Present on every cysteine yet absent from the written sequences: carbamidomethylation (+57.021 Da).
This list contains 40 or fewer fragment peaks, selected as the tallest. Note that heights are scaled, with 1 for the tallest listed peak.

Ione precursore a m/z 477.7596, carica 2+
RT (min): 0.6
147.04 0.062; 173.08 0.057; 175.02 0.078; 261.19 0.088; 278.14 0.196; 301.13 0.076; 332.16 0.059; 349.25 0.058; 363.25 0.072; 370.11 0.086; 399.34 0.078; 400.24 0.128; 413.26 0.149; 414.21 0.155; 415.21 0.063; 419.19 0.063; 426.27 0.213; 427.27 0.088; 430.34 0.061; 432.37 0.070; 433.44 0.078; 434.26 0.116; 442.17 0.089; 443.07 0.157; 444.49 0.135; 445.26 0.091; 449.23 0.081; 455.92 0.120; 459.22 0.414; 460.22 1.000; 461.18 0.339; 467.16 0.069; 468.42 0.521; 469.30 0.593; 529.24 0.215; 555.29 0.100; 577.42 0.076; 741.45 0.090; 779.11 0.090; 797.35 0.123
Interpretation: GRPDEKPR - secure, 98%
Chemical formula: C39H67N15O13; Calculated mass: 953.5043 Da; Cleavages seen: 5 of 7; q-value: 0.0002; Stretches of unproven order: P3-D4, K6-P7
Peak identities: 468.42: precursor-H2O^2+, 529.24: y4, 426.27: b4, 278.14: b5^2+, 400.24: y3, 555.29: b5, 741.45: y6, 449.23: y7^2+, 175.02: y1

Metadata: The sample comes from Rattus norvegicus. Retina proteins trypsin-digested, C18 cleanup; nanoLC (bioZen Peptide XB-C18, 15 cm, 100 min gradient) on LTQ Orbitrap Velos Pro, data-dependent acquisition, Orbitrap MS1 at 60,000, ion-trap CID MS/MS; label-free spectral counting. Sample conditions: strain: Brown Norway; material: retina. Cleaved with trypsin. Instrument used: LTQ Orbitrap Velos. MS2 resolution: low (0.5 m/z tolerance).